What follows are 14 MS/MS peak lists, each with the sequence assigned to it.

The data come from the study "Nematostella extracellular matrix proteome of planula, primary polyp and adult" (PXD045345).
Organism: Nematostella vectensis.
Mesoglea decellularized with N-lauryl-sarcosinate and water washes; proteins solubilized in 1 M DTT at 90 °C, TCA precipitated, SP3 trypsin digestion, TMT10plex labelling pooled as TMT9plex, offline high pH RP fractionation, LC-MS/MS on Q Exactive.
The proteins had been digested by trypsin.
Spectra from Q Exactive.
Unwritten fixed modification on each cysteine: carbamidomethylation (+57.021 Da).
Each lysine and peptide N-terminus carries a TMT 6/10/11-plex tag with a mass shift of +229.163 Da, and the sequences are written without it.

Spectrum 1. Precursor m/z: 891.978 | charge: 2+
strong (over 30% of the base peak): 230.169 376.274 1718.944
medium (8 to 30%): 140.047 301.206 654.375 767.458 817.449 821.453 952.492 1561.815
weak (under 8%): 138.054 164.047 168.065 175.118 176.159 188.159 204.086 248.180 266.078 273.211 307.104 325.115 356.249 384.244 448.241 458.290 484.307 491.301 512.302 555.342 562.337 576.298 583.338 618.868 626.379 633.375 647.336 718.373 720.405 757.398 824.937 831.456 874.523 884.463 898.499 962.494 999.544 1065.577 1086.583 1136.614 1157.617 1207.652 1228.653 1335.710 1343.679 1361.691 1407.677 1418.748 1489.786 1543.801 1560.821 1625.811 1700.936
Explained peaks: {"376.274": "y1", "491.301": "y2", "562.337": "y3", "633.375": "y4", "720.405": "y5", "821.453": "y6", "952.492": "y7", "1065.577": "y8", "1136.614": "y9", "1207.652": "y10", "1335.710": "y11", "301.206": "b1", "448.241": "b2", "576.298": "b3", "647.336": "b4", "718.373": "b5", "831.456": "b6", "962.494": "b7", "1407.677": "b12", "1418.748": "y12-CH4SO", "384.244": "b2-CH4SO", "512.302": "b3-CH4SO", "583.338": "b4-CH4SO", "654.375": "b5-CH4SO", "767.458": "b6-CH4SO", "898.499": "b7-CH4SO", "999.544": "b8-CH4SO", "1086.583": "b9-CH4SO", "1157.617": "b10-CH4SO", "1228.653": "b11-CH4SO", "1343.679": "b12-CH4SO", "273.211": "a1", "230.169": "cleaved tag"}
Top candidate: AM(ox)QAALMTSAADK - 99%
Share of listed intensity explained: 51%

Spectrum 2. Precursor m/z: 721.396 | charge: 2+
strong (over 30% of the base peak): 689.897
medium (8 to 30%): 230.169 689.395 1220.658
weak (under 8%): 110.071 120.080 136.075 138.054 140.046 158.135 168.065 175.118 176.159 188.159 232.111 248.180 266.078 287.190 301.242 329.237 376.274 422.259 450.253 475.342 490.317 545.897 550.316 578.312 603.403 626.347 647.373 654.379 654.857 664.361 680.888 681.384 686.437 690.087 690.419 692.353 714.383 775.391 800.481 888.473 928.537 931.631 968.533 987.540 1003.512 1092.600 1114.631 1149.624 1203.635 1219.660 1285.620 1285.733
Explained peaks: {"376.274": "y1", "490.317": "y2", "603.403": "y3", "287.190": "b1", "450.253": "b2", "578.312": "b3", "692.353": "b4", "686.437": "y4-CH4SO", "800.481": "y5-CH4SO", "928.537": "y6-CH4SO", "775.391": "b5-CH4SO", "888.473": "b6-CH4SO", "422.259": "a2", "550.316": "a3", "664.361": "a4", "689.395": "parent-CH4SO 2+", "136.075": "immonium Y", "230.169": "cleaved tag"}
Top candidate: GYQNM(ox)LNK - 90%
Share of listed intensity explained: 29%

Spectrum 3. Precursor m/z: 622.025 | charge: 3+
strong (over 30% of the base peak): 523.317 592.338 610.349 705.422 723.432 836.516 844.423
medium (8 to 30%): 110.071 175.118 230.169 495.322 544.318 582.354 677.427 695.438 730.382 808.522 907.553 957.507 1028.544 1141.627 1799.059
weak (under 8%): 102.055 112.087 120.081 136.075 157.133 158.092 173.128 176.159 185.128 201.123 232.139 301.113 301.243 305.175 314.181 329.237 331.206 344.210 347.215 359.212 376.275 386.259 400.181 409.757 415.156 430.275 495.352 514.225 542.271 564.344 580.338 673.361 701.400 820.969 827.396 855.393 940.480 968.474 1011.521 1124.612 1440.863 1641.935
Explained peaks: {"175.118": "y1", "232.139": "y2", "331.206": "y3", "430.275": "y4", "544.318": "y5", "673.361": "y6", "730.382": "y7", "844.423": "y8", "957.507": "y9", "1028.544": "y10", "1141.627": "y11", "329.237": "b1", "386.259": "b2", "523.317": "b3", "610.349": "b4", "723.432": "b5", "836.516": "b6", "907.553": "b7", "158.092": "y1-NH3", "314.181": "y3-NH3", "827.396": "y8-NH3", "940.480": "y9-NH3", "1011.521": "y10-NH3", "592.338": "b4-H2O", "705.422": "b5-H2O", "409.757": "b6-H2O 2+", "301.243": "a1", "495.322": "a3", "582.354": "a4", "695.438": "a5", "808.522": "a6", "157.133": "internal LA-CO", "173.128": "internal SL-CO", "185.128": "internal LA", "201.123": "internal SL", "301.113": "internal NGE", "400.181": "internal GENV", "415.156": "internal NGEN", "102.055": "immonium E", "110.071": "immonium H", "112.087": "immonium R-NH3", "230.169": "cleaved tag"}
Top candidate: VGHSLLAINGENVVGR - 99%
Share of listed intensity explained: 87%

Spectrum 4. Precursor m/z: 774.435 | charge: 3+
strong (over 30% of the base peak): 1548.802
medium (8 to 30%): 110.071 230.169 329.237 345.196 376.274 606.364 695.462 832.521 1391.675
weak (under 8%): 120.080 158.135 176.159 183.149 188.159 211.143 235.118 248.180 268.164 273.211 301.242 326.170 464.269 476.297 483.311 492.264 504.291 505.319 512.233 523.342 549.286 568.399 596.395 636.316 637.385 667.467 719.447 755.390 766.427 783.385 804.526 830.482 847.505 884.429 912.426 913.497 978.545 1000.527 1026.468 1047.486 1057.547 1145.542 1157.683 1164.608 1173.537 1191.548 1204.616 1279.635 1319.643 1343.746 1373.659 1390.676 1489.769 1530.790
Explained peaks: {"376.274": "y1", "505.319": "y2", "606.364": "y3", "719.447": "y4", "847.505": "y5", "978.545": "y6", "1164.608": "y8", "1279.635": "y9", "1489.769": "y11", "329.237": "b1", "483.311": "b3", "596.395": "b4", "695.462": "b5", "832.521": "b6", "1157.683": "b9", "1343.746": "b11", "830.482": "y5-NH3", "301.242": "a1", "568.399": "a4", "667.467": "a5", "804.526": "a6", "268.164": "internal PGI", "326.170": "internal PLD", "504.291": "internal PGIVH", "512.233": "internal PLDGE", "110.071": "immonium H", "230.169": "cleaved tag"}
Top candidate: VPGIVHPLDGEMQITEK - 99%
Share of listed intensity explained: 38%

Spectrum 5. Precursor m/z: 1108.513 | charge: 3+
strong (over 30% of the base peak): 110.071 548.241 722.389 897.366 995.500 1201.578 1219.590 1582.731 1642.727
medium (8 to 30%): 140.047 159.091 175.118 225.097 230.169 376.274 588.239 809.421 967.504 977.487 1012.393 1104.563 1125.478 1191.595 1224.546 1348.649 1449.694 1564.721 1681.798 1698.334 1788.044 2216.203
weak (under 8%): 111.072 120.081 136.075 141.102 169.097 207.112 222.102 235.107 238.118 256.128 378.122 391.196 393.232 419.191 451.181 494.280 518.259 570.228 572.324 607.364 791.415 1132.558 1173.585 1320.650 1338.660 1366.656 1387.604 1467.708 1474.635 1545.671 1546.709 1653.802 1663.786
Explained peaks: {"175.118": "y1", "548.241": "y5", "897.366": "y8", "1012.393": "y9", "1125.478": "y10", "1224.546": "y11", "1387.604": "y12", "1474.635": "y13", "1545.671": "y14", "1642.727": "y15", "393.232": "b1", "494.280": "b2", "607.364": "b3", "722.389": "b4", "809.421": "b5", "995.500": "b6", "1132.558": "b7", "1219.590": "b8", "1366.656": "b9", "1467.708": "b10", "1582.731": "b11", "1681.798": "b12", "791.415": "b5-H2O", "977.487": "b6-H2O", "1201.578": "b8-H2O", "1348.649": "b9-H2O", "1449.694": "b10-H2O", "1564.721": "b11-H2O", "1663.786": "b12-H2O", "967.504": "a6", "1104.563": "a7", "1191.595": "a8", "1338.660": "a9", "1653.802": "a12", "141.102": "internal PA-CO", "169.097": "internal PA", "207.112": "internal SF-CO", "225.097": "internal HS", "235.107": "internal SF", "238.118": "internal PAS-H2O", "256.128": "internal PAS", "419.191": "internal PASY", "451.181": "internal SFTD", "518.259": "internal PASYV", "110.071": "immonium H", "120.081": "immonium F", "136.075": "immonium Y", "159.091": "immonium W", "230.169": "cleaved tag"}
Top candidate: YTLDSWHSFTDVPASYVLDSFDGNSDR - 99%
Share of listed intensity explained: 85%

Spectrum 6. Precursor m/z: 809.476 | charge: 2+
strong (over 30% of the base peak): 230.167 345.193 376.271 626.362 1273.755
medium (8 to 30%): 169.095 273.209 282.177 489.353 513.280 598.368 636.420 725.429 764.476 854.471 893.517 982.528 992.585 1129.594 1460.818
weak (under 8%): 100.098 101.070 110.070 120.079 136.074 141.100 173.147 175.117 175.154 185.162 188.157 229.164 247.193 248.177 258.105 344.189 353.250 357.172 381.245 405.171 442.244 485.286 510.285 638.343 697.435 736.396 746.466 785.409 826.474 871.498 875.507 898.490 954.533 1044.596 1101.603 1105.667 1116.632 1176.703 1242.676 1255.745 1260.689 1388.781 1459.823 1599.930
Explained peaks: {"376.271": "y1", "489.353": "y2", "636.420": "y3", "764.476": "y4", "893.517": "y5", "992.585": "y6", "1105.667": "y7", "1176.703": "y8", "1273.755": "y9", "345.193": "b1", "442.244": "b2", "513.280": "b3", "626.362": "b4", "725.429": "b5", "854.471": "b6", "982.528": "b7", "1129.594": "b8", "1242.676": "b9", "746.466": "y4-H2O", "875.507": "y5-H2O", "1255.745": "y9-H2O", "485.286": "a3", "598.368": "a4", "697.435": "a5", "826.474": "a6", "954.533": "a7", "1101.603": "a8", "141.100": "internal PA-CO", "169.095": "internal PA", "258.105": "internal EQ", "282.177": "internal PAL", "357.172": "internal VEQ", "381.245": "internal PALV", "405.171": "internal EQF", "510.285": "internal PALVE", "638.343": "internal PALVEQ", "101.070": "immonium Q", "120.079": "immonium F", "230.167": "cleaved tag"}
Top candidate: DPALVEQFLK - 99%
Share of listed intensity explained: 84%

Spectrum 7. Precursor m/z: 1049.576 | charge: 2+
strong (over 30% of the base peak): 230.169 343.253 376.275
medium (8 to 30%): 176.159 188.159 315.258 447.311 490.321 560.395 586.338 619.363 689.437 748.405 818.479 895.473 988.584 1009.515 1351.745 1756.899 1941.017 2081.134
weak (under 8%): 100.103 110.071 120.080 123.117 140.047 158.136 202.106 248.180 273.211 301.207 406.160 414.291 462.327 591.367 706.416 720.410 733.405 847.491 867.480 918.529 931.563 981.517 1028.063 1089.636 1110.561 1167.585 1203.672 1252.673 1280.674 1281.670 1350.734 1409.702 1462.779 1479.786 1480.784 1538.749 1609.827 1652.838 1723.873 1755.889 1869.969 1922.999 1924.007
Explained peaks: {"376.275": "y1", "447.311": "y2", "560.395": "y3", "689.437": "y4", "818.479": "y5", "931.563": "y6", "988.584": "y7", "1089.636": "y8", "1203.672": "y9", "1350.734": "y10", "1479.786": "y11", "1755.889": "y13", "343.253": "b1", "490.321": "b2", "619.363": "b3", "748.405": "b4", "895.473": "b5", "1009.515": "b6", "1110.561": "b7", "1167.585": "b8", "1280.674": "b9", "1409.702": "b10", "1538.749": "b11", "315.258": "a1", "462.327": "a2", "591.367": "a3", "720.410": "a4", "867.480": "a5", "981.517": "a6", "1252.673": "a9", "406.160": "internal FEE", "120.080": "immonium F", "230.169": "cleaved tag"}
Top candidate: LFEEFNTGLEELAK - 99%
Share of listed intensity explained: 70%

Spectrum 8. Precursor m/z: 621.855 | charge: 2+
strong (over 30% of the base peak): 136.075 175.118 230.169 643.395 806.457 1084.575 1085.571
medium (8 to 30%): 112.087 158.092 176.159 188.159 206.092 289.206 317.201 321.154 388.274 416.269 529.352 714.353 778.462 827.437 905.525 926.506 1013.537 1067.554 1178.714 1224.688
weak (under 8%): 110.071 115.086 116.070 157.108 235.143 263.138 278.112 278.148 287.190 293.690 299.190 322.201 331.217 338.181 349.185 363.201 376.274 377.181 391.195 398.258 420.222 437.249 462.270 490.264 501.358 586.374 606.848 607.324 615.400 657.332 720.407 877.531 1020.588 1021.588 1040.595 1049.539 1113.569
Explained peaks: {"175.118": "y1", "338.181": "y2", "437.249": "y3", "657.332": "y5", "714.353": "y6", "827.437": "y7", "926.506": "y8", "317.201": "b1", "416.269": "b2", "529.352": "b3", "586.374": "b4", "643.395": "b5", "806.457": "b6", "905.525": "b7", "157.108": "y1-H2O", "158.092": "y1-NH3", "321.154": "y2-NH3", "420.222": "y3-NH3", "398.258": "b2-H2O", "289.206": "a1", "388.274": "a2", "501.358": "a3", "615.400": "a5", "778.462": "a6", "877.531": "a7", "235.143": "internal YV-CO", "263.138": "internal YV", "278.112": "internal GGY", "377.181": "internal GGYV", "391.195": "internal LGGY", "112.087": "immonium R-NH3", "136.075": "immonium Y", "230.169": "cleaved tag"}
Top candidate: SVLGGYVYR - 99%
Share of listed intensity explained: 65%

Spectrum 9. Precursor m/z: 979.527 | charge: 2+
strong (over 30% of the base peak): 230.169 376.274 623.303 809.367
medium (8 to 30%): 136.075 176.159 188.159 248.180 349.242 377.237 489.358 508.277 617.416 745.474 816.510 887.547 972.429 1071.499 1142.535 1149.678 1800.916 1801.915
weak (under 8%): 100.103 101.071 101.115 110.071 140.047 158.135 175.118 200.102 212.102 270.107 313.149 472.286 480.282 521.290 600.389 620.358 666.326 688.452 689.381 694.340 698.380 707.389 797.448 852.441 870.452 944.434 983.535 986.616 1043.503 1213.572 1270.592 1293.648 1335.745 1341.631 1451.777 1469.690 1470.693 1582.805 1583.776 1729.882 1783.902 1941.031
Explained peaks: {"376.274": "y1", "489.358": "y2", "617.416": "y3", "688.452": "y4", "745.474": "y5", "816.510": "y6", "887.547": "y7", "986.616": "y8", "1149.678": "y9", "1335.745": "y11", "377.237": "b1", "508.277": "b2", "623.303": "b3", "694.340": "b4", "809.367": "b5", "972.429": "b6", "1071.499": "b7", "1142.535": "b8", "1213.572": "b9", "1270.592": "b10", "1341.631": "b11", "1469.690": "b12", "600.389": "y3-NH3", "349.242": "a1", "480.282": "a2", "944.434": "a6", "1043.503": "a7", "200.102": "internal AQ", "101.071": "immonium Q", "136.075": "immonium Y", "230.169": "cleaved tag"}
Top candidate: FMDADYVAAGAQIK - 99%
Share of listed intensity explained: 74%

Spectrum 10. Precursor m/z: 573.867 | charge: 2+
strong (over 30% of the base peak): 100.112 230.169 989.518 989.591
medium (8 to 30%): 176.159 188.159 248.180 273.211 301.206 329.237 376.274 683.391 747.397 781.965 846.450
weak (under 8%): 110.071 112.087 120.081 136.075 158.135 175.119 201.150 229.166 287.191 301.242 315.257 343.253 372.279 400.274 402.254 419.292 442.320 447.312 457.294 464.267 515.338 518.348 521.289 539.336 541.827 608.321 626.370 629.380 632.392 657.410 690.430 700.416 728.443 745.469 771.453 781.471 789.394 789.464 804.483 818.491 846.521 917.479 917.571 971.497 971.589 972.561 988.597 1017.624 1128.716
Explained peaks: {"376.274": "y1", "447.312": "y2", "518.348": "y3", "632.392": "y4", "745.469": "y5", "846.521": "y6", "301.206": "b1", "402.254": "b2", "515.338": "b3", "629.380": "b4", "700.416": "b5", "771.453": "b6", "728.443": "y5-NH3", "683.391": "b5-NH3", "273.211": "a1", "230.169": "cleaved tag"}
Top candidate: ATLNAAK - 99%
Share of listed intensity explained: 38%

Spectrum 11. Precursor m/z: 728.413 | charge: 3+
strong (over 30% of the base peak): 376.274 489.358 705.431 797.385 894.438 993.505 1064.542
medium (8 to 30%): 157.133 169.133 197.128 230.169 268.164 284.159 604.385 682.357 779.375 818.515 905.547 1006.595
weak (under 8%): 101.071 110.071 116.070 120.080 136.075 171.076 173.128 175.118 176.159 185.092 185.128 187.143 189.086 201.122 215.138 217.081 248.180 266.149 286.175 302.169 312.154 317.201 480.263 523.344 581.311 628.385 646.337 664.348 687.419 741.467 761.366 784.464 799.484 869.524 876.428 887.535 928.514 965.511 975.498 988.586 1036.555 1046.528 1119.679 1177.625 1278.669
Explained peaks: {"376.274": "y1", "489.358": "y2", "604.385": "y3", "705.431": "y4", "818.515": "y5", "905.547": "y6", "1006.595": "y7", "1119.679": "y8", "317.201": "b1", "480.263": "b2", "581.311": "b3", "682.357": "b4", "797.385": "b5", "894.438": "b6", "993.505": "b7", "1064.542": "b8", "1177.625": "b9", "1278.669": "b10", "687.419": "y4-H2O", "887.535": "y6-H2O", "988.586": "y7-H2O", "664.348": "b4-H2O", "779.375": "b5-H2O", "876.428": "b6-H2O", "975.498": "b7-H2O", "1046.528": "b8-H2O", "965.511": "a7", "157.133": "internal AI-CO", "169.133": "internal PV-CO", "171.076": "internal TS-H2O", "173.128": "internal SL-CO", "185.128": "internal AI", "187.143": "internal IT-CO", "189.086": "internal TS", "197.128": "internal PV", "201.122": "internal SL", "215.138": "internal IT", "217.081": "internal TD", "268.164": "internal PVA", "284.159": "internal ITS-H2O", "286.175": "internal AIT", "302.169": "internal ITS", "312.154": "internal DPV", "136.075": "immonium Y", "230.169": "cleaved tag"}
Top candidate: SYTTDPVAITSLTDLK - 99%
Share of listed intensity explained: 92%

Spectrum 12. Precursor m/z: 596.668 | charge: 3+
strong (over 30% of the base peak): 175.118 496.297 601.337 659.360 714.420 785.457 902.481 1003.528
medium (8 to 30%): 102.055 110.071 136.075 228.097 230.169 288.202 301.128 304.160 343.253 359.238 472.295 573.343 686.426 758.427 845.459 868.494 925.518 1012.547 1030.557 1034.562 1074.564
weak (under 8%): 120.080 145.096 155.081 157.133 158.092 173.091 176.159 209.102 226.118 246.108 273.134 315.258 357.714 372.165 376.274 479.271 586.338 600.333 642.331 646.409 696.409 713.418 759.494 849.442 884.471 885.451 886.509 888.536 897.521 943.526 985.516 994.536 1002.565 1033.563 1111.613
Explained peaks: {"175.118": "y1", "288.202": "y2", "359.238": "y3", "496.297": "y4", "659.360": "y5", "758.427": "y6", "845.459": "y7", "902.481": "y8", "1003.528": "y9", "1074.564": "y10", "343.253": "b1", "472.295": "b2", "601.337": "b3", "714.420": "b4", "785.457": "b5", "886.509": "b6", "943.526": "b7", "1030.557": "b8", "158.092": "y1-NH3", "479.271": "y4-NH3", "642.331": "y5-NH3", "884.471": "y8-H2O", "885.451": "y8-NH3", "985.516": "y9-H2O", "696.409": "b4-H2O", "868.494": "b6-H2O", "925.518": "b7-H2O", "1012.547": "b8-H2O", "1111.613": "b9-H2O", "315.258": "a1", "573.343": "a3", "686.426": "a4", "1002.565": "a8", "145.096": "internal AT-CO", "155.081": "internal AT-H2O", "173.091": "internal AT", "209.102": "internal HA", "228.097": "internal TGS-H2O", "246.108": "internal TGS", "273.134": "internal YH-CO", "301.128": "internal YH", "372.165": "internal YHA", "102.055": "immonium E", "110.071": "immonium H", "136.075": "immonium Y", "230.169": "cleaved tag"}
Top candidate: LEELATGSVYHALR - 99%
Share of listed intensity explained: 92%

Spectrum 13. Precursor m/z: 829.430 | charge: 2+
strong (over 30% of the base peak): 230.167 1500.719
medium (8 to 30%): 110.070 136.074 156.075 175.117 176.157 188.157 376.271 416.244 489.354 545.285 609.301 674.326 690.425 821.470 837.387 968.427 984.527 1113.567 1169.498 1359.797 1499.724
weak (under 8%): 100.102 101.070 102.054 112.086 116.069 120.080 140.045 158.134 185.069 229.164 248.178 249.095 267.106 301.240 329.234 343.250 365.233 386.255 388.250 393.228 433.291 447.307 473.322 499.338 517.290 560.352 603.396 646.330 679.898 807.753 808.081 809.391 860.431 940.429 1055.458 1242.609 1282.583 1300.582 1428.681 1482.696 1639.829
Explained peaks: {"376.271": "y1", "489.354": "y2", "603.396": "y3", "690.425": "y4", "821.470": "y5", "984.527": "y6", "1113.567": "y7", "1242.609": "y8", "416.244": "b1", "545.285": "b2", "674.326": "b3", "837.387": "b4", "968.427": "b5", "1055.458": "b6", "1169.498": "b7", "1282.583": "b8", "388.250": "a1", "517.290": "a2", "646.330": "a3", "809.391": "a4", "940.429": "a5", "102.054": "immonium E", "136.074": "immonium Y", "230.167": "cleaved tag"}
Top candidate: WEEYMSNLK - 99%
Share of listed intensity explained: 56%

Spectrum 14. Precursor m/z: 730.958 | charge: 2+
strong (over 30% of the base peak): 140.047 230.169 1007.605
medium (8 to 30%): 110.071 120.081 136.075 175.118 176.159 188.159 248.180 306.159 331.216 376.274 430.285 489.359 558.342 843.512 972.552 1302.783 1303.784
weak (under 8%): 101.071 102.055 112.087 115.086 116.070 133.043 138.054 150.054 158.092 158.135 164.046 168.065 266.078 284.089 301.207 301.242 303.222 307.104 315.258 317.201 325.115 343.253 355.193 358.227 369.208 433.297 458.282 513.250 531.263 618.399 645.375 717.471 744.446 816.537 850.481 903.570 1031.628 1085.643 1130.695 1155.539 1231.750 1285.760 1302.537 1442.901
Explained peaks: {"376.274": "y1", "489.359": "y2", "618.399": "y3", "717.471": "y4", "816.537": "y5", "903.570": "y6", "1031.628": "y7", "1130.695": "y8", "331.216": "b1", "430.285": "b2", "558.342": "b3", "645.375": "b4", "744.446": "b5", "843.512": "b6", "972.552": "b7", "1085.643": "b8", "303.222": "a1", "101.071": "immonium Q", "102.055": "immonium E", "230.169": "cleaved tag"}
Top candidate: TVQSVVELK - 99%
Share of listed intensity explained: 41%